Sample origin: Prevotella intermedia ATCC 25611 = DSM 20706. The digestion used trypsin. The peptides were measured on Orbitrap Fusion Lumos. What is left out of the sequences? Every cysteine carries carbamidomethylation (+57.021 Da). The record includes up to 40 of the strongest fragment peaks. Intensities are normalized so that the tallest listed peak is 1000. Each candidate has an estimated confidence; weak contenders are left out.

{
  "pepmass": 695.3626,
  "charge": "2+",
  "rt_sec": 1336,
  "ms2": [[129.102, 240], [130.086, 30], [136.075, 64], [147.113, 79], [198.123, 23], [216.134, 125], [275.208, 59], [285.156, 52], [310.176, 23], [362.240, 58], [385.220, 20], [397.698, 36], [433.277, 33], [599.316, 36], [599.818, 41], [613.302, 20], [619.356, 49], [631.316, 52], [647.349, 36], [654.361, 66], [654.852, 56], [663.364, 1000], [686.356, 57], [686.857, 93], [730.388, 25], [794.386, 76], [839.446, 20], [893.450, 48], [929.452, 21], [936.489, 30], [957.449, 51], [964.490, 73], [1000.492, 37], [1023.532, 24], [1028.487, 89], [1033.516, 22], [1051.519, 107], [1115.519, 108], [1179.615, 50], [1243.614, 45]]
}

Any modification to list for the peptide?
Yes. Modification(s): oxidation on M6.

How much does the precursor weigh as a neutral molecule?
M = (m/z − 1.00728) × 2 = 1388.711 Da.

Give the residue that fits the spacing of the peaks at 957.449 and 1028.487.
The difference is 71.038, which corresponds to alanine (A), residue mass 71.037.

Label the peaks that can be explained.
- y_1, 147.11
- y_2, 275.21
- y_3, 362.24
- y_4, 433.28
- b_3, 385.22
- b_5, 647.35
- b_6, 794.39
- b_6++, 397.70
- b_7, 957.45
- b_8, 1028.49
- b_9, 1115.52
- b_10, 1243.61
- y_1-H2O, 129.10
- y_1-NH3, 130.09
- b_6-CH4SO, 730.39
- b_7-CH4SO, 893.45
- b_8-CH4SO, 964.49
- b_9-CH4SO, 1051.52
- b_10-CH4SO, 1179.62
- b_10-H2O++, 613.30
- a_5, 619.36
- a_7, 929.45
- a_8, 1000.49
- parent-CH4SO++, 663.36
- parent-H2O++, 686.36
- parent-NH3++, 686.86
- immonium Y, 136.08

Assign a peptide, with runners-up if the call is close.
RVEVYM(+15.99)YASKK
Confidence: 99%